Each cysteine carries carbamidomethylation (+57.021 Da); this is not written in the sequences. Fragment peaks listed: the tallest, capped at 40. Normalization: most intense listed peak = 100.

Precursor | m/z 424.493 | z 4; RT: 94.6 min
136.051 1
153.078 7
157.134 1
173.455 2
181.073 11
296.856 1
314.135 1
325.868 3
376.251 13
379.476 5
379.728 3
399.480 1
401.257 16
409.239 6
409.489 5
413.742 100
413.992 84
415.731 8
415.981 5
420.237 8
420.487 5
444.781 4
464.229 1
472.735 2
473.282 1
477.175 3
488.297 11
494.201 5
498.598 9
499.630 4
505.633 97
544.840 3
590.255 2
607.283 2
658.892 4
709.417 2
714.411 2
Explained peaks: 376.251 (y6(2+)), 444.781 (y7(2+) +H), 296.856 (y7(3+)), 488.297 (y8(2+) +S), 325.868 (y8(3+)), 544.840 (y9(2+) +L), 401.257 (y10(3+) +L), 658.892 (y11(2+) +D), 709.417 (y12(2+) +T), 473.282 (y12(3+)), 505.633 (y13(3+) +P), 379.476 (y13(4+)), 181.073 (b1 +[+43.0058]-H), 494.201 (b4 +PTD), 607.283 (b5 +L), 472.735 (b8(2+) +LSH), 153.078 (a1), 420.237 (precursor-17(4+)), 314.135 (PTD internal), 379.728 (y13(4+) isotope), 420.487 (precursor-17(4+) isotope)
Peptide call: [+43.0058]-HPTDLLSHPLPLRR
Match confidence: fairly high
Mods: carbamylation on the N-terminus; Chemical formula: C75H123N25O20; Share of listed intensity explained: 46%; Backbone bonds with an ion: 8 of 13

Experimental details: Species: Mus musculus. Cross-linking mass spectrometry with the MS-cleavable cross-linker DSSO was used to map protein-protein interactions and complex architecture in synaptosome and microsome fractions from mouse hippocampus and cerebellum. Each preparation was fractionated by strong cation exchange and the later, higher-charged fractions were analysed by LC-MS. Experimental condition: run type: fraction series; strain: C57BL/6; material: cerebellum; extract: synaptosome fraction; treatment: DSSO cross-linking; fraction: SCX fraction 19. Cleaved with trypsin. Run on LTQ Orbitrap Elite, fragmented with CID.